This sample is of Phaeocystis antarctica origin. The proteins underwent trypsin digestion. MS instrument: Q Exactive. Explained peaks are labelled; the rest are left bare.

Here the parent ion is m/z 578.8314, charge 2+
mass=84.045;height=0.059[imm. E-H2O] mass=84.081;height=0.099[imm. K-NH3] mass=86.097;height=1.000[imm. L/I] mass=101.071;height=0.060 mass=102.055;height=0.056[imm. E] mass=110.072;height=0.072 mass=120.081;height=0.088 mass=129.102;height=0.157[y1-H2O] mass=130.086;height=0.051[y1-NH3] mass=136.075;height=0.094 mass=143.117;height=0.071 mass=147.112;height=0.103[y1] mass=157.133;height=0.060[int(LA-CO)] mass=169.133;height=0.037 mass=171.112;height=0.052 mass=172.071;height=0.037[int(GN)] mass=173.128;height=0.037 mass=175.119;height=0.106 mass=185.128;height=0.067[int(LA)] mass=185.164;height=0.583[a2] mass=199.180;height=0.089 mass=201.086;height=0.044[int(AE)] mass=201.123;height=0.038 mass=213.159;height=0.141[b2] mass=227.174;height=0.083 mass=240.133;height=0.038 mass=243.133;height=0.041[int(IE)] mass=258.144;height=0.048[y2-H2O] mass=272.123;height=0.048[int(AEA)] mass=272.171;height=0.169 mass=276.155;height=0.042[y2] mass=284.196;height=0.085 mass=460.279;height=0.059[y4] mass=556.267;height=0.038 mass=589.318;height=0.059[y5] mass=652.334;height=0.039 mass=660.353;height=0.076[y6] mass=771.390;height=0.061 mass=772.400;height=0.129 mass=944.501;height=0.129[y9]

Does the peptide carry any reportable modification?
No reportable modification.

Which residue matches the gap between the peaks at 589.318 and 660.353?
Spacing 71.035 -> alanine (A), residue mass 71.037.

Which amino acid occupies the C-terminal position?
K = lysine.

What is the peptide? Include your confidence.
LVGNLAEAIEK
How sure: near certain
Other possibilities: none found

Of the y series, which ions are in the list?
y1, y2, y4, y5, y6 and y9.

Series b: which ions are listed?
b2.

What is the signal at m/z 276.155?
The ion at m/z 276.155 is y2, corresponding to the last 2 residues (EK), charge 1+.

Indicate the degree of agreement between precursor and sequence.
We calculate m/z 578.8322, so the error is -1.5 ppm.